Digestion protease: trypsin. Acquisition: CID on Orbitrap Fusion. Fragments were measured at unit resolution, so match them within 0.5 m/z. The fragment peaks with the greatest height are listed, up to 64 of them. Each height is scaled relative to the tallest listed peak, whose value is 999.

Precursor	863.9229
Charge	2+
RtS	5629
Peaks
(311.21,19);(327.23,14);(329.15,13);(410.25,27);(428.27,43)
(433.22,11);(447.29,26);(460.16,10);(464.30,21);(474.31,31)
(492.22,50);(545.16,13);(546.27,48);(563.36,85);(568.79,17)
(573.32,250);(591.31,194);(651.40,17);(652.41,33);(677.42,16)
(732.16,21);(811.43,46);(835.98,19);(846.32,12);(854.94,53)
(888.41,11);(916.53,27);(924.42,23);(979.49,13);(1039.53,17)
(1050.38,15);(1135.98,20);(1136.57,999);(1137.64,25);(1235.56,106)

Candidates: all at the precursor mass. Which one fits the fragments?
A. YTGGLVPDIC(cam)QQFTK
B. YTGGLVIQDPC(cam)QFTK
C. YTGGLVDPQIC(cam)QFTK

The answer is A, YTGGLVPDIC(cam)QQFTK. Per candidate, the matched b and y ions number 11 for A, 6 for B and 7 for C.

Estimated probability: 99%
Peak labels: 464.30 (a5+); 474.31 (b5-H2O+); 492.22 (b5+); 563.36 (a6+); 573.32 (b6-H2O+); 591.31 (b6+); 651.40 (y5+); 732.16 (y13++); 811.43 (y6+); 854.94 (p-H2O++); 916.53 (b9+); 924.42 (y7+); 1136.57 (y9+); 1137.64 (y9+ M+1); 1235.56 (y10+)